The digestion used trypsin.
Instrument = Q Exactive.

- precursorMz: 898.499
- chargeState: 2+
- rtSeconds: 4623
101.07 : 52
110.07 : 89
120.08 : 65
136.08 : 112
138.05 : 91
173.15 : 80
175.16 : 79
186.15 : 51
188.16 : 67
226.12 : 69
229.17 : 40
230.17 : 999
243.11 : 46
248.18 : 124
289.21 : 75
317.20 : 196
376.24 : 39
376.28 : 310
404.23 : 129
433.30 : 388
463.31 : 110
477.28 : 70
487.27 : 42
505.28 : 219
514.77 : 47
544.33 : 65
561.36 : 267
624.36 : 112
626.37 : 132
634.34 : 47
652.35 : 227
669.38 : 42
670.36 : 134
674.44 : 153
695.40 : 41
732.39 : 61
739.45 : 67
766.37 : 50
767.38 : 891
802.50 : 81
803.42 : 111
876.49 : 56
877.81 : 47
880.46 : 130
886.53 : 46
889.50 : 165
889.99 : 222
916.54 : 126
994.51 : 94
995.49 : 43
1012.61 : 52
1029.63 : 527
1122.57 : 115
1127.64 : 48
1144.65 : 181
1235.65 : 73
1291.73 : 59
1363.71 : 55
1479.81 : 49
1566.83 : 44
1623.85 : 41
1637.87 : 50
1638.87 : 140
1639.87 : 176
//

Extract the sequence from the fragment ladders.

Neutral mass 1794.983 Da (precursor m/z 898.499, 2+).

The y series goes from the C-terminus, and its starting value is water plus a proton (19.018):
y1 376.28: +357.26 = K(+229.16)
y2 433.30: +57.02 = G
y3 561.36: +128.06 = Q
y4 674.44: +113.08 = L/I
y5 802.50: +128.06 = Q
y6 916.54: +114.04 = N
y7 1029.63: +113.09 = L/I
y8 1144.65: +115.02 = a gap consistent with D
y9 1291.73: +147.08 = F
y11 1479.81: +188.08 = tentatively G + M, or S + T, order unknown
Mass difference, last y ion to MH+: 316.18 = S with the terminal +229.16

b series, N-terminal end first, starting from the mass of a proton (1.007):
b1 317.20: +316.19 = S with the terminal +229.16
b2 404.23: +87.03 = S
b3 505.28: +101.05 = T
b4 652.35: +147.07 = F
b5 767.38: +115.03 = a gap consistent with D
b6 880.46: +113.08 = L/I
b7 994.51: +114.05 = N
b8 1122.57: +128.06 = Q
b9 1235.65: +113.08 = L/I
b10 1363.71: +128.06 = Q
Difference between MH+ less water and the last b ion: 414.27 = tentatively G + K(+229.16), order unknown

Combined: (tmt)-SSTF[115.03]LNQLQGK(tmt). These steps give only the mass of each gap. L is written for L/I.

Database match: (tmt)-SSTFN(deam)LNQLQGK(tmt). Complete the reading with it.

Gap 115.03 -> N(deam) (115.027)
The whole peptide comes to 1794.988 Da, against 1794.983 measured.

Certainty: 99%
Marked peaks: imm Q at 101.07, imm F at 120.08, intact tag at 230.17, NQ internal at 243.11, a1 at 289.21, b1 at 317.20, a2 at 376.24, y1 at 376.28, b2 at 404.23, y2 at 433.30, b3-H2O at 487.27, b3 at 505.28, y3-NH3 at 544.33, y3 at 561.36, a4 at 624.36, b4-H2O at 634.34, b4 at 652.35, y4 at 674.44, b5 at 767.38, y5 at 802.50, b6 at 880.46, p-H2O^2 at 889.50, p-NH3^2 at 889.99, y6 at 916.54, b7 at 994.51, y7-NH3 at 1012.61, y7 at 1029.63, b8 at 1122.57, y8-NH3 at 1127.64, y8 at 1144.65, b9 at 1235.65, y9 at 1291.73, b10 at 1363.71, y11 at 1479.81